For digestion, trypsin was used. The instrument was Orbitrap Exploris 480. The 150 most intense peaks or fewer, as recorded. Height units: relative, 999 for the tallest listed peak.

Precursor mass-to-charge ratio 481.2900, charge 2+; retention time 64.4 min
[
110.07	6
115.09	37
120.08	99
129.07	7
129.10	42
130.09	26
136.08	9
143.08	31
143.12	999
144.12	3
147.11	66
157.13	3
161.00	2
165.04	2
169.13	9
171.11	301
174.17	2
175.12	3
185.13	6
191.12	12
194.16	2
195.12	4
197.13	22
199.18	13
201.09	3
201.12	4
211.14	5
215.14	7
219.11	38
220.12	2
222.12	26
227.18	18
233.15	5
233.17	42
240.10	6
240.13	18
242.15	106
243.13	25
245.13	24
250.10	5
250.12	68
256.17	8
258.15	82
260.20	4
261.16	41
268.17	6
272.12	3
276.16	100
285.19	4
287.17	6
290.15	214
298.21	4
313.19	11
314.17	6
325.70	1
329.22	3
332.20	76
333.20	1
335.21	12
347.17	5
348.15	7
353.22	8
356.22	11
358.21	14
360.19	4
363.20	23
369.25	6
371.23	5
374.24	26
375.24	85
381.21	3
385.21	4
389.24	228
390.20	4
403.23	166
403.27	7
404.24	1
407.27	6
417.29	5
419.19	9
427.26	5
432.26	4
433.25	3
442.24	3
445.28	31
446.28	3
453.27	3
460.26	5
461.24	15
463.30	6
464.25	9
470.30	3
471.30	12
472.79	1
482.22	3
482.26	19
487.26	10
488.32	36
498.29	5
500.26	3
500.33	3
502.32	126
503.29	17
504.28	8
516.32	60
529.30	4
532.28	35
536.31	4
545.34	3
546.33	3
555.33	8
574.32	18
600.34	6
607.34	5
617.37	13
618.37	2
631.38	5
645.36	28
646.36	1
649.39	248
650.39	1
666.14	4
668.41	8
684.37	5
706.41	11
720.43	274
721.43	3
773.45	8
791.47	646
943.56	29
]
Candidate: GIAAFILEK (confidence 99%)
Theoretical neutral mass: 960.5644 Da
Precursor error: +1.1 ppm
Intensity explained: 84%
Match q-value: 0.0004
Residues the ladder does not order: G1-I2
Peak annotations:
115.09 → internal AA-CO
120.08 → immonium F
129.10 → y1-H2O
130.09 → y1-NH3
143.08 → internal AA
143.12 → a2
147.11 → y1
157.13 → internal IA-CO
171.11 → b2
185.13 → internal IA
191.12 → internal AF-CO
199.18 → internal IL-CO
215.14 → internal LE-CO
219.11 → internal AF
220.12 → internal AF isotope
227.18 → internal IL
233.17 → internal FI-CO
242.15 → b3
243.13 → internal LE
256.17 → internal IAA
258.15 → y2-H2O
261.16 → internal FI
276.16 → y2
285.19 → a4
290.15 → internal AAF
313.19 → b4
332.20 → internal AFI
333.20 → internal AFI isotope
356.22 → internal ILE
371.23 → y3-H2O
374.24 → internal FIL
389.24 → y3
403.23 → internal IAAF
404.24 → internal IAAF isotope
432.26 → a5
442.24 → b5-H2O
445.28 → internal AFIL
446.28 → internal AFIL isotope
460.26 → b5
502.32 → y4
503.29 → internal FILE
504.28 → internal FILE isotope
555.33 → b6-H2O
631.38 → y5-H2O
649.39 → y5
650.39 → y5 isotope
668.41 → b7-H2O
720.43 → y6
721.43 → y6 isotope
773.45 → y7-H2O
791.47 → y7